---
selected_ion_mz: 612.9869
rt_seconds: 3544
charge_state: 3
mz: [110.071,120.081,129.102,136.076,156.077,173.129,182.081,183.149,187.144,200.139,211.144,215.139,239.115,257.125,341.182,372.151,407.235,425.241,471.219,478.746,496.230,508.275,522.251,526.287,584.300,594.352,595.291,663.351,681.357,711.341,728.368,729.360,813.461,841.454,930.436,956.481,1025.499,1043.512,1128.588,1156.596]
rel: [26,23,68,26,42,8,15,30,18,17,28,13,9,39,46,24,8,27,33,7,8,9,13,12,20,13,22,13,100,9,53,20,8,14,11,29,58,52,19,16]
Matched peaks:
110.071  imm. H
156.077  y(1)+
183.149  LP-CO internal
200.139  a(2)+
211.144  LP internal
239.115  y(2)-H2O+
257.125  y(2)+
341.182  y(6)++
372.151  y(3)+
425.241  PLVD internal
471.219  y(4)+
478.746  b(8)++
526.287  PLVDT internal
584.300  y(5)+
663.351  y(6)-H2O+
681.357  y(6)+
711.341  b(6)-NH3+
728.368  b(6)+
813.461  a(7)+
841.454  b(7)+
956.481  b(8)+
1025.499  b(9)-H2O+
1043.512  b(9)+
1156.596  b(10)+
Possible sequences:
  NLRETNLDSLPLVDTH (prob. 0.99)
Modified residues: none | Molecular formula: C78H129N23O28 | Explained intensity: 71% | Cleavages seen: 10 of 15

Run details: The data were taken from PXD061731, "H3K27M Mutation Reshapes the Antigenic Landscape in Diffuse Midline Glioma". Organism(s): Homo sapiens. Sample details: strain: BT245; material: cells; genotype: H3K27M knockout (mutant H3F3A allele disrupted); health: diffuse midline glioma, H3K27-altered; treatment: untreated; medium: tumour stem medium; extract: HLA class I immunoprecipitation (W6/32). Prep note: protease digestion skipped. Spectra were recorded on Orbitrap Exploris 480 using HCD fragmentation.